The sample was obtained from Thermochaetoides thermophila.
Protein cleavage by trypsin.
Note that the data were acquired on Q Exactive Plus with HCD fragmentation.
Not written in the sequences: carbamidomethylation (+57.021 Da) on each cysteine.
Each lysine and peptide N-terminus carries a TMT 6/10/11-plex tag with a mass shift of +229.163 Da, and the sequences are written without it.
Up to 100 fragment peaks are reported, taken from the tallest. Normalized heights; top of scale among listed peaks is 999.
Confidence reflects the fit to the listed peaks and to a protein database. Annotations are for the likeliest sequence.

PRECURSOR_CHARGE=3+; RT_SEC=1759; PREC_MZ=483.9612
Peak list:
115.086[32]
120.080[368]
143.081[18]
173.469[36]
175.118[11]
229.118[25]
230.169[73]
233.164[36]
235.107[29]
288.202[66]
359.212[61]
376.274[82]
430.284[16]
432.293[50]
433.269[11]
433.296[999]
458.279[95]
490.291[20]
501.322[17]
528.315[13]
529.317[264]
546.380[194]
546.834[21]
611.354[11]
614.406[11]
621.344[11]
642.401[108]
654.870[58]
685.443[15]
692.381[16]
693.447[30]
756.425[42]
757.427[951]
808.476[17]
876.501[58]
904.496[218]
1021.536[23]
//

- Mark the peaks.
  120.080: imm. F, 229.118: int(LD), 230.169: cleaved tag, 359.212: b1, 376.274: y1, 430.284: a2, 433.296: y2, 458.279: b2, 501.322: a3, 529.317: b3, 546.380: y3, 614.406: a4, 642.401: b4, 693.447: y4, 757.427: b5, 808.476: y5, 876.501: a6, 904.496: b6

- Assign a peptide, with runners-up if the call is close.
  EVALDFIGK - 0.99

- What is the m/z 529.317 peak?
  The signal at m/z 529.317 corresponds to b3, namely the first 3 residues (EVA), charge 1+.

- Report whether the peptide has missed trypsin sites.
  Missed sites: 0.